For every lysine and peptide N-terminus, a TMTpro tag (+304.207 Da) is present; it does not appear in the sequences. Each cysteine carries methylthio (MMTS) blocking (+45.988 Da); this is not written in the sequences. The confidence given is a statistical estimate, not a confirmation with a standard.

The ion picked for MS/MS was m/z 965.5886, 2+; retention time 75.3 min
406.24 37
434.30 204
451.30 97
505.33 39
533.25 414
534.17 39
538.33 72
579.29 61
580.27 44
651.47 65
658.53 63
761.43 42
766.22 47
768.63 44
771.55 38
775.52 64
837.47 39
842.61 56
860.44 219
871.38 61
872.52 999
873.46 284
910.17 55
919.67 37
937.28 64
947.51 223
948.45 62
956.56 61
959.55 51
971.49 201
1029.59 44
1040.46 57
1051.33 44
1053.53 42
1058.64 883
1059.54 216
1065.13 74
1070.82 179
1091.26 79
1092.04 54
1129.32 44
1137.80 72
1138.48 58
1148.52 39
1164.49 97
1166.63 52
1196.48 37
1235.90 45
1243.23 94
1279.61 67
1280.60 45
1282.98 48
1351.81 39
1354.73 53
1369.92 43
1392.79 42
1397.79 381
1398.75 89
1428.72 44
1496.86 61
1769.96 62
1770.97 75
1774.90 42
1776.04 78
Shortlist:
#1 EVPMVVVPPVGAK (confidence 99%)
PTMs: only the fixed ones
Precursor mass error: +0.4 ppm
Share of listed intensity explained: 65%
Backbone bonds with an ion: 9 of 12
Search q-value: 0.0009
Source protein: Ribosome-binding protein 1 (RRBP1, Q9P2E9)
Residues: 176-188
Measured neutral mass: 1929.163 Da
Order not shown by the fragments: P3-M4, P9-V10, G11-A12
Peak identities:
872.52  y6
1058.64  b7
533.25  b2
1397.79  y11
873.46  y6 isotope
860.44  b5
1059.54  b7 isotope
434.30  b1 or y1-NH3
971.49  y7
1070.82  y8
451.30  y1
1398.75  y11 isotope
775.52  y5
956.56  prec-H2O^2+
579.29  y3
1496.86  y12
959.55  b6
761.43  b4
1351.81  b10
534.17  b2 isotope
406.24  a1

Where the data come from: Derived from Homo sapiens. Recorded for this sample: strain: neuroblastoma cell line expressing inducible ALK-BirA*; material: cells; extract: streptavidin pull-down of biotinylated proteins. The enzyme used for digestion was trypsin. The measurements used Orbitrap Fusion Lumos as the mass spectrometer and CID for fragmentation. Expect fragment mass errors of up to 0.5 m/z.